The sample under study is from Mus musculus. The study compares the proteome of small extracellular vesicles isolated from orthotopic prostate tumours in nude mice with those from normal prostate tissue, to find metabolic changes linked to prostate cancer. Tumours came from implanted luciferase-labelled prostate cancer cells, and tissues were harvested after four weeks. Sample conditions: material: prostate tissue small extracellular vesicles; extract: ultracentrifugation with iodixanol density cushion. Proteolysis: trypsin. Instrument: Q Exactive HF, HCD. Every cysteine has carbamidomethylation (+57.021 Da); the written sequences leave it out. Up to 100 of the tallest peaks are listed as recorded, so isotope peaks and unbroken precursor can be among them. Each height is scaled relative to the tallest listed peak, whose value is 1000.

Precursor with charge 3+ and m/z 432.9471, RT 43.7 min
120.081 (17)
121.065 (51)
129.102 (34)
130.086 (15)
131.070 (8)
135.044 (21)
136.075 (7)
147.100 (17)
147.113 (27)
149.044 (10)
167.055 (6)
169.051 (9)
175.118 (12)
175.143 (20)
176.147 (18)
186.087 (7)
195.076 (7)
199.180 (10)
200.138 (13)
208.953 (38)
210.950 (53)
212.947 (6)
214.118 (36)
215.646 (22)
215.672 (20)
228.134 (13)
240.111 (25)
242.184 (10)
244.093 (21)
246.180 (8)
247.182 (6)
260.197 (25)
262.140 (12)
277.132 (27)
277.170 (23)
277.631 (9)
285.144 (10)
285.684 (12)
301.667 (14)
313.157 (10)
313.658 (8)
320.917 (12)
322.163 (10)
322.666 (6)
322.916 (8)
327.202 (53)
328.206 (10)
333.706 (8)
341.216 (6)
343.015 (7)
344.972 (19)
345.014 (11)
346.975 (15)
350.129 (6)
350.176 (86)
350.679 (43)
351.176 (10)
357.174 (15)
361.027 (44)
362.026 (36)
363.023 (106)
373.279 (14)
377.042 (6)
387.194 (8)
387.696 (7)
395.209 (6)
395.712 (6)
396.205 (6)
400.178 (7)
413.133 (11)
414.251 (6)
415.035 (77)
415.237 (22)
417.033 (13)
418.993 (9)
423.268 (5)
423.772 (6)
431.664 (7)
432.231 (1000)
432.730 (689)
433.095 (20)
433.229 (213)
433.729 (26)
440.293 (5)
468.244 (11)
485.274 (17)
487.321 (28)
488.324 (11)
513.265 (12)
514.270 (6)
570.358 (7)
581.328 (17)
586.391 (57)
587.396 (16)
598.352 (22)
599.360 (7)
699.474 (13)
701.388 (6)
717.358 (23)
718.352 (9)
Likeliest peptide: LKDQLIVNLLK
Chance of being right: 99%
Could also be: none close
Molecular formula: C60H109N15O16 | Monoisotopic mass: 1295.8177 Da | Error: +1.4 ppm | Explained intensity: 9% | Backbone bonds with an ion: 8 of 10 | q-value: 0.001 | From protein: L-lactate dehydrogenase A chain (Ldha, P06151) | Residues: 4-14 | Measured neutral mass: 1295.819 Da | Specificity: one end was not made by the enzyme | Residues whose order the peaks leave open: L1-K2, D3-Q4
Peak assignments: 129.102 y1-H2O; 130.086 y1-NH3; 147.113 y1; 242.184 b2; 260.197 y2; 373.279 y3; 468.244 b4-NH3; 485.274 b4; 487.321 y4; 488.324 y4 M+1; 570.358 a5; 581.328 b5-NH3; 586.391 y5; 587.396 y5 M+1; 598.352 b5; 599.360 b5 M+1; 699.474 y6